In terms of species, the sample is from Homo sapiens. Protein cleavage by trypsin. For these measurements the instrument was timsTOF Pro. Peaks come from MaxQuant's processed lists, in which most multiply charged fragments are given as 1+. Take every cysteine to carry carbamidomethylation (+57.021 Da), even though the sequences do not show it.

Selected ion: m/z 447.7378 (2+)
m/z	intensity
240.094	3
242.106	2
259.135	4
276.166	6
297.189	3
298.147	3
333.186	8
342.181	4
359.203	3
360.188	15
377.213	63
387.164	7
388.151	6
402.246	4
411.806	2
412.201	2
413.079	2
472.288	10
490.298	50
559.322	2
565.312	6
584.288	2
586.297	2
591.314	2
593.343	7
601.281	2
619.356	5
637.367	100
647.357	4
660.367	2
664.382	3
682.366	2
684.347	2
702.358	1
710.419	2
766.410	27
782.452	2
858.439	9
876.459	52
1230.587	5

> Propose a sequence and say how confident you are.
QEFLTTR
Confidence: 99%

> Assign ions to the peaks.
276.166 -> y2 +TR, 377.213 -> y3 +T, 490.298 -> y4 +L, 637.367 -> y5 +F, 766.410 -> y6 +E, 359.203 -> y3-H2O, 360.188 -> y3-NH3, 472.288 -> y4-H2O, 619.356 -> y5-H2O, 240.094 -> b2-H2O, 387.164 -> b3-H2O, 388.151 -> b3-NH3

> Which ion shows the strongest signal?
mz=637.367; ion=y5; description=the last 5 residues (FLTTR), charge 1+